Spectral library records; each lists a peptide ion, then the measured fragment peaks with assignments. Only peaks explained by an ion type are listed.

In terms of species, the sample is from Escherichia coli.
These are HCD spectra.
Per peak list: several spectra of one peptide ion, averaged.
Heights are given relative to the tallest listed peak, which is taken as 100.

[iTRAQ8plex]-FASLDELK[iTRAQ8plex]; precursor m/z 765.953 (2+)
(452.277,100) b1
(451.318,80) y1
(305.210,56) tag ion
(838.462,47) b5
(523.316,46) b2
(967.507,39) b6
(424.285,33) a1
(610.349,32) b3
(1079.626,27) y7
(564.403,25) y2
(693.446,22) y3
(592.339,18) b3-H2O
(1008.596,17) y6
(808.474,17) y4
(102.056,15) Imm-E
ID confidence: 99%

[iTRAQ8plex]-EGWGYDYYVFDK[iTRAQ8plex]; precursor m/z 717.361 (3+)
(136.076,100) Imm-Y
(451.317,34) y1
(1012.469,23) b6
(713.414,16) y3
(566.344,13) y2
(305.211,12) tag ion
(1175.533,12) b7
(434.255,11) b1
(102.056,9) Imm-E
(734.374,7) b4
(677.358,5) b3
(159.092,5) Imm-W
(491.276,5) b2
(812.492,4) y4
(1147.539,4) a7
ID confidence: 99%